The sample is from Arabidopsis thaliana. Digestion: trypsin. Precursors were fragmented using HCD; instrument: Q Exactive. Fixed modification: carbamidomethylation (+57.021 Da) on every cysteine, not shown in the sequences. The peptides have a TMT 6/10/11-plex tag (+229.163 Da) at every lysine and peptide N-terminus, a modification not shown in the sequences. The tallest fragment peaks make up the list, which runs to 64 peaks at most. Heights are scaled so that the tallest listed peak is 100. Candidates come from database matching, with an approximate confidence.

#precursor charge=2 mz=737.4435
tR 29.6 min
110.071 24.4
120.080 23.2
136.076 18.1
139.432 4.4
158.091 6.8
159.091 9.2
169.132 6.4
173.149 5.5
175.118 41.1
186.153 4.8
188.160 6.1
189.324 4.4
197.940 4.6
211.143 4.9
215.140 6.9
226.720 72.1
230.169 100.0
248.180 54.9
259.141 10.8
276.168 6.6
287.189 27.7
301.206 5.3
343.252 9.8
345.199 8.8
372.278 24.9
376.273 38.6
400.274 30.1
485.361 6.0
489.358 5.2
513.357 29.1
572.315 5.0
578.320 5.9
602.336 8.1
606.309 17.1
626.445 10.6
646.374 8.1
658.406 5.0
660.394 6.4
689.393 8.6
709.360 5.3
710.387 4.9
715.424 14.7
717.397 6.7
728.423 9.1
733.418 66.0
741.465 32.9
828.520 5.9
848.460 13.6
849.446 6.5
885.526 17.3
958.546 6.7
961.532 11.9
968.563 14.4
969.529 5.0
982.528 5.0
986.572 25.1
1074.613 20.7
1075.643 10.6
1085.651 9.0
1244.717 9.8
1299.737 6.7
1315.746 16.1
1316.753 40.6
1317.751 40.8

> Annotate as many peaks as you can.
175.118	y1
276.168	y2
646.374	y6
733.418	y7
848.460	y8
961.532	y9
1074.613	y10
287.189	b1
400.274	b2
513.357	b3
626.445	b4
741.465	b5
828.520	b6
885.526	b7
986.572	b8
1085.651	b9
1299.737	b11
158.091	y1-NH3
259.141	y2-NH3
715.424	y7-H2O
968.563	b8-H2O
372.278	a2
485.361	a3
728.423	prec-H2O++
215.140	internal IT
230.169	cleaved tag

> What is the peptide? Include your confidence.
GILIDSGTVITR
Match probability: 0.99

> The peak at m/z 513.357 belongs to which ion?
Ion b3 is the peak at m/z 513.357: the first 3 residues (GIL), charge 1+.

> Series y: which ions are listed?
y1, y2, y6, y7, y8, y9 and y10.

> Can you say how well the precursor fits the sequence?
The mass error is -2.8 ppm, as the calculated m/z is 737.4455.

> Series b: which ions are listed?
b1, b2, b3, b4, b5, b6, b7, b8, b9 and b11.